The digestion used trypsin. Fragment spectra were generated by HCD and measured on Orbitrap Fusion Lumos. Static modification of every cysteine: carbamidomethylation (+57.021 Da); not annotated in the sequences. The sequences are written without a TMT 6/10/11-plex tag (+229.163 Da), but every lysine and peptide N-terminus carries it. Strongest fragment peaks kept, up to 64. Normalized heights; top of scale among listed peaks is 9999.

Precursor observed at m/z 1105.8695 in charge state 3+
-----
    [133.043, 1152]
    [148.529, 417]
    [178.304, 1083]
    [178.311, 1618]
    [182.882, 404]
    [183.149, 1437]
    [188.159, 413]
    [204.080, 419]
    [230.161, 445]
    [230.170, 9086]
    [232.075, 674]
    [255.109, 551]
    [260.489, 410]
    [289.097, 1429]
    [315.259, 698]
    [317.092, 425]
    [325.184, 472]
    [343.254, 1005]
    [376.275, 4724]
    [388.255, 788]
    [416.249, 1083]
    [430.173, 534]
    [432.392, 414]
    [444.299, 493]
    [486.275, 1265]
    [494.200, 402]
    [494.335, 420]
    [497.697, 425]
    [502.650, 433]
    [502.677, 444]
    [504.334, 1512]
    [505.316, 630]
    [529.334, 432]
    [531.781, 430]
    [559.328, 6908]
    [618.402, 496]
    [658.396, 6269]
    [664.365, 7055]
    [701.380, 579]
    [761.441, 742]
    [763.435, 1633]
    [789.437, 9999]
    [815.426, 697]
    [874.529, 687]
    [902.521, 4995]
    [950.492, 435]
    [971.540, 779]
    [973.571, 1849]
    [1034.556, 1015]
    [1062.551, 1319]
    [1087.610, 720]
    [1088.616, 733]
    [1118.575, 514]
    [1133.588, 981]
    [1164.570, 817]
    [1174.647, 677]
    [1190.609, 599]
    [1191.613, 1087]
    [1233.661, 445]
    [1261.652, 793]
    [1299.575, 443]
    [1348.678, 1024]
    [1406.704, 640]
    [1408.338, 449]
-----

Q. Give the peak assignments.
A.
376.275 y1+ +K
504.334 y2+ +Q
664.365 y3+ +C
763.435 y4+ +V
973.571 y6+ +PL
1087.610 y8+ +GG
1174.647 y9+ +S
343.254 b1+ +I
444.299 b2+ +T
559.328 b3+ +D
658.396 b4+ +V
789.437 b5+ +M
902.521 b6+ +I
1062.551 b7+ +C
1133.588 b8+ +A
1190.609 b9+ +G
1261.652 b10+ +A
1348.678 b11+ +S
315.259 a1+
761.441 a5+
874.529 a6+
1034.556 a7+
204.080 int. CA-CO
232.075 int. CA
289.097 int. CQ
325.184 int. GGPL
133.043 imm. C(cam)
230.170 intact tag
1088.616 y8+ isotope

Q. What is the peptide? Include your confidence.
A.
- ITDVMICAGASGVSSCMGDSGGPLVCQK - almost certain, 99%

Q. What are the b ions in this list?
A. b1, b2, b3, b4, b5, b6, b7, b8, b9, b10 and b11.

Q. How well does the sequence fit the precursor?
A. The m/z calculates to 1105.8687, so the error is +0.7 ppm.

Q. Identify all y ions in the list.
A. y1, y2, y3, y4, y6, y8 and y9.